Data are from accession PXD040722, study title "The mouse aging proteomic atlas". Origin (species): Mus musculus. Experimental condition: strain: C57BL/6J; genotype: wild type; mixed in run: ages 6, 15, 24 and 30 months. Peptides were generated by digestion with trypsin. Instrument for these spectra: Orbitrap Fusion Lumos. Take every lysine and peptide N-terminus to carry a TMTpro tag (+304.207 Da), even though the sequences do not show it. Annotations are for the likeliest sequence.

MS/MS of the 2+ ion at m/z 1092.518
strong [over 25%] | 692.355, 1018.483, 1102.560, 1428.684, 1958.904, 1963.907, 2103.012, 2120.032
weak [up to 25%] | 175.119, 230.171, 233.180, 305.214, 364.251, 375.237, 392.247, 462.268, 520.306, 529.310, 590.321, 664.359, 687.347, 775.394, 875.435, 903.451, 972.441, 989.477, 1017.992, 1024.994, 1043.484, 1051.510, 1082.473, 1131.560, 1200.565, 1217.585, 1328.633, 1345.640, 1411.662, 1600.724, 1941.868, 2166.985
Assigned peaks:
175.119,y1
305.214,cleaved tag
364.251,a1
375.237,y3
392.247,b1
462.268,y4
520.306,b2
590.321,y5
664.359,a4
687.347,y6-NH3
692.355,b4
775.394,b5-CH4SO
875.435,y8
903.451,b6-CH4SO
989.477,y9
1018.483,b7-CH4SO
1082.473,b7
1102.560,y10
1131.560,b8-CH4SO
1200.565,y11-NH3
1217.585,y11
1345.640,y12
1428.684,y13-CH4SO
1600.724,y15-CH4SO
Proposed peptide: SQGDM[Oxidation]QDLNGNNQSVTR [confident]
Modified residues: oxidation on M5 | Formula: C79[13C]7H143N27[15N]2O35S | Protein match: Signal transducer and activator of transcription 3 (Stat3, P42227) | Stretches of unproven order: G3-D4, G10-N12, V15-T16